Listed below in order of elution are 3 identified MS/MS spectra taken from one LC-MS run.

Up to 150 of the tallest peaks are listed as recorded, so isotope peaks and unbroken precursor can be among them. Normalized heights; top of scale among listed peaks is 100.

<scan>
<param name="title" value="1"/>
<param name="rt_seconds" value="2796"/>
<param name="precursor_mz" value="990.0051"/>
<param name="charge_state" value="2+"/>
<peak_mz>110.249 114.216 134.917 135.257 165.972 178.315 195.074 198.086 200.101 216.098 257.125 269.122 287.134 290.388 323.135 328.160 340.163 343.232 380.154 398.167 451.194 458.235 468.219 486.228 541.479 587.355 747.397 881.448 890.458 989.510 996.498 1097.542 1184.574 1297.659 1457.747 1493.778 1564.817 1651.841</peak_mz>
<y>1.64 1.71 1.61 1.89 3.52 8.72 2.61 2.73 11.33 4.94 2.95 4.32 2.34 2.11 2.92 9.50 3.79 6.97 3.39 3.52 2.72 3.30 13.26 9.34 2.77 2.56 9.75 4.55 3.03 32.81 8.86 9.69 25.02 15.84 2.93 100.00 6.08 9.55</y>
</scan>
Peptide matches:
* AQQSAPVLSTGSTGYSTPVK - probable, 90%
Share of listed intensity explained: 77%
Protein match: Proteophosphoglycan ppg4 (FGENESH: predicted gene_16.146, A0A0K3CNP3)
Location: 378-397
Peak identities: y(3) at 343.232 | y(10) at 996.498 | y(11) at 1097.542 | y(12) at 1184.574 | y(13) at 1297.659 | y(15) at 1493.778 | y(15)++ at 747.397 | y(16) at 1564.817 | y(17) at 1651.841 | y(18)++ at 890.458 | b(2) at 200.101 | b(3) at 328.160 | b(5) at 486.228 | y(18)-H2O++ at 881.448 | b(4)-NH3 at 398.167 | b(5)-H2O at 468.219 | a(5) at 458.235 | int QS-H2O at 198.086 | int QS at 216.098 | int QQ at 257.125 | int QSA-H2O at 269.122 | int QSA at 287.134

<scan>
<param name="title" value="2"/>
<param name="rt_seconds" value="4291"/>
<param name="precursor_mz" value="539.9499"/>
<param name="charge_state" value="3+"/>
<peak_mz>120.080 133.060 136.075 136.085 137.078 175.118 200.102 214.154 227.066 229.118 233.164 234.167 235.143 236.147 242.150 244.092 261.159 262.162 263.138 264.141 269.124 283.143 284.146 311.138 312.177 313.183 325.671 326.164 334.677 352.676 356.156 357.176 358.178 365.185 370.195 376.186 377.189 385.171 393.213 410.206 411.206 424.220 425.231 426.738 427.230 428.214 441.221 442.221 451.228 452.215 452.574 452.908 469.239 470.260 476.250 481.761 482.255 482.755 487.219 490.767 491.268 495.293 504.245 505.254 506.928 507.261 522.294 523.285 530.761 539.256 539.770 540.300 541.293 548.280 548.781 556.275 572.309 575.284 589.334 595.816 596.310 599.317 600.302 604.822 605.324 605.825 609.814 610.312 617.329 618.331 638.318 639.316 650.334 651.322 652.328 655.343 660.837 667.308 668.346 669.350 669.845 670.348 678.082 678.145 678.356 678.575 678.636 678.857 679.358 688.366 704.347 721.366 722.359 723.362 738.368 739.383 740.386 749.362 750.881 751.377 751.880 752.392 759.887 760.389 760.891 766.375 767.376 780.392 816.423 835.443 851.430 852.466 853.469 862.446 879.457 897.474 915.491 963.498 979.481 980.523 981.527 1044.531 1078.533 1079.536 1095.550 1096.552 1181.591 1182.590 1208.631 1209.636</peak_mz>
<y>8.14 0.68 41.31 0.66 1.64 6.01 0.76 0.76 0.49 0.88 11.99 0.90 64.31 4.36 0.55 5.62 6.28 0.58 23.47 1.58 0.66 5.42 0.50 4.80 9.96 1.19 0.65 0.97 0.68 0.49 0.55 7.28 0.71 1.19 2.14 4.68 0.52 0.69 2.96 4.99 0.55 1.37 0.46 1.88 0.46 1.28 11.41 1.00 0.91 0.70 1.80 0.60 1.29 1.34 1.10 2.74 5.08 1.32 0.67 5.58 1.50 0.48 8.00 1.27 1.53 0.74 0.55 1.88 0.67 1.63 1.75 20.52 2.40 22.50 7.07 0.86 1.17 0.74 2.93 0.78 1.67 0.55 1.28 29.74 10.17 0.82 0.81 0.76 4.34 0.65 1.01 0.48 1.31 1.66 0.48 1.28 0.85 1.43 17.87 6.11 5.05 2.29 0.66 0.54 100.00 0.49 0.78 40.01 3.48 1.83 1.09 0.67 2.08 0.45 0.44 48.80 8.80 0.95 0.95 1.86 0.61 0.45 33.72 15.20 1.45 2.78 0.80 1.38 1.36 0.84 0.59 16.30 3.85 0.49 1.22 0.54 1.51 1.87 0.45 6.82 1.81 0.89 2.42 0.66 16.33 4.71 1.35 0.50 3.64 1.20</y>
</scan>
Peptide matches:
* VYFLDQIAQVEHR - confident, 99%
Share of listed intensity explained: 89%
Peak identities: y(1) at 175.118 | y(2) at 312.177 | y(3) at 441.221 | y(5) at 668.346 | y(5)++ at 334.677 | y(6) at 739.383 | y(6)++ at 370.195 | y(7) at 852.466 | y(7)++ at 426.738 | y(8) at 980.523 | y(8)++ at 490.767 | y(9) at 1095.550 | y(9)++ at 548.280 | y(10) at 1208.631 | y(10)++ at 604.822 | y(11)++ at 678.356 | y(11)+++ at 452.574 | y(12)++ at 759.887 | y(12)+++ at 506.928 | b(2) at 263.138 | b(3) at 410.206 | b(5) at 638.318 | b(6) at 766.375 | b(7) at 879.457 | b(12)++ at 722.359 | y(5)-H2O at 650.334 | y(5)-NH3 at 651.322 | y(5)-H2O++ at 325.671 | y(5)-NH3++ at 326.164 | y(6)-H2O at 721.366 | y(7)-NH3 at 835.443 | y(8)-NH3 at 963.498 | y(8)-H2O++ at 481.761 | y(8)-NH3++ at 482.255 | y(9)-NH3 at 1078.533 | y(10)-H2O++ at 595.816 | y(10)-NH3++ at 596.310 | y(12)-H2O++ at 750.881 | y(12)-NH3++ at 751.377 | a(2) at 235.143 | int AQ at 200.102 | int QI-CO at 214.154 | int LD at 229.118 | int FL-CO at 233.164 | int QI at 242.150 | int DQ at 244.092 | int FL at 261.159 | int YF-CO at 283.143 | int YF at 311.138 | int LDQ at 357.176 | int FLD at 376.186 | int YFL at 424.220 | int DQIA at 428.214 | int LDQI at 470.260 | int FLDQ at 504.245 | imm. F at 120.080 | imm. Y at 136.075 | imm. Y iso1 at 137.078 | int FL-CO iso1 at 234.167 | a(2) iso1 at 236.147 | int FL iso1 at 262.162 | b(2) iso1 at 264.141 | int YF-CO iso1 at 284.146 | y(2) iso1 at 313.183 | int LDQ iso1 at 358.178 | int FLD iso1 at 377.189 | b(3) iso1 at 411.206 | y(3) iso1 at 442.221 | y(11)+++ iso1 at 452.908 | y(8)-NH3++ iso1 at 482.755 | y(8)++ iso1 at 491.268 | y(12)+++ iso1 at 507.261 | y(9)++ iso1 at 548.781 | y(10)++ iso1 at 605.324 | y(10)++ iso2 at 605.825 | b(5) iso1 at 639.316 | y(5)-NH3 iso1 at 652.328 | y(5) iso1 at 669.350 | y(5) iso2 at 670.348 | y(11)++ iso1 at 678.857 | y(11)++ iso2 at 679.358 | y(6) iso1 at 740.386 | y(12)-NH3++ iso1 at 751.880 | y(12)++ iso1 at 760.389 | y(12)++ iso2 at 760.891 | b(6) iso1 at 767.376 | y(7) iso1 at 853.469 | y(8) iso1 at 981.527 | y(9)-NH3 iso1 at 1079.536 | y(9) iso1 at 1096.552 | y(10) iso1 at 1209.636

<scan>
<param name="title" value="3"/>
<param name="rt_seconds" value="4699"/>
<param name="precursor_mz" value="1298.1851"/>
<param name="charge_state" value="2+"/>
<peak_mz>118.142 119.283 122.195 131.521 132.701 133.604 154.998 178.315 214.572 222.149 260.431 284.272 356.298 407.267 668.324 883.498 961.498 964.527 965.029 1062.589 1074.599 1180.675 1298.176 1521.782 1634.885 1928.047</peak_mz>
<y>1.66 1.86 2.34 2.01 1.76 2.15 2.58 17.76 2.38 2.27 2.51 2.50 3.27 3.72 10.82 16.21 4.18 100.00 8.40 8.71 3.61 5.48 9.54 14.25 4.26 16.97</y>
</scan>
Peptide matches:
* ADAVDPVPPVLPEDTPVPPSSQIVR - probable, 90%
Share of listed intensity explained: 77%
Peak identities: y(8) at 883.498 | y(11) at 1180.675 | y(14) at 1521.782 | y(15) at 1634.885 | y(18) at 1928.047 | y(18)++ at 964.527 | y(20)++ at 1062.589 | b(7) at 668.324 | b(10) at 961.498 | int PPVL at 407.267 | y(18)++ iso1 at 965.029

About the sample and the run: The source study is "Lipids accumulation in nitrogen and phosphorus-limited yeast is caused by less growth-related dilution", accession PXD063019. Organisms in this study: Yarrowia lipolytica and Rhodotorula toruloides. Conditions of this sample: strain: IFO0880; material: cells; method: label-free data-dependent acquisition, Orbitrap Fusion Lumos. Proteolysis was carried out with trypsin. The spectra were recorded with HCD fragmentation.